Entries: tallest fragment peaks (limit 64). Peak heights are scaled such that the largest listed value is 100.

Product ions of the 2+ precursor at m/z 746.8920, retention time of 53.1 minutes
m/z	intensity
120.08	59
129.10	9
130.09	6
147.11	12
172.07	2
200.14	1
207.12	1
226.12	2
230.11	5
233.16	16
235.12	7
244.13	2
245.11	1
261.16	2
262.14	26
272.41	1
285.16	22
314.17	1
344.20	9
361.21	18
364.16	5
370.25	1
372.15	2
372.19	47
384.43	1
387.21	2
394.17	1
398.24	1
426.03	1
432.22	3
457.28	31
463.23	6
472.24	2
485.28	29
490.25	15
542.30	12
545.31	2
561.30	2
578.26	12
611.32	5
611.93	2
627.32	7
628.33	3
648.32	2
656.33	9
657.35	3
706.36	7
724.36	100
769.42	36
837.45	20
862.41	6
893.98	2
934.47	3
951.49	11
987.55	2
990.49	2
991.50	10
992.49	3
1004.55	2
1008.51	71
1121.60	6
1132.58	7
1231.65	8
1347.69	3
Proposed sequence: [Gln->pyro-Glu]-QLFIGNLPHEVDK
Est. probability: 0.99
PTMs: cyclisation to pyroglutamate on the N-terminus | Calculated monoisotopic mass: 1491.7722 Da | From protein: Ras GTPase-activating protein-binding protein 1 (G3BP1, Q13283) | Observed mass: 1491.769 Da | Residues the ladder does not order: Q1-F3
Ions assigned:
147.11,y_1
262.14,y_2
361.21,y_3
490.25,y_4
627.32,y_5
724.36,y_6
837.45,y_7
951.49,y_8
1008.51,y_9
1121.60,y_10
561.30,y_10^2
372.19,b_3
485.28,b_4
542.30,b_5
656.33,b_6
769.42,b_7
1132.58,b_10
1231.65,b_11
129.10,y_1-H2O
130.09,y_1-NH3
244.13,y_2-H2O
245.11,y_2-NH3
472.24,y_4-H2O
706.36,y_6-H2O
934.47,y_8-NH3
990.49,y_9-H2O
344.20,a_3
457.28,a_4
172.07,internal GN
207.12,internal PH-CO
233.16,internal LF-CO
235.12,internal PH
261.16,internal LF
285.16,internal IGN
364.16,internal PHE
432.22,internal FIGN
463.23,internal PHEV
578.26,internal PHEVD
120.08,imm. F

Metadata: The analysed material came from Homo sapiens. The spectra were recorded with HCD fragmentation.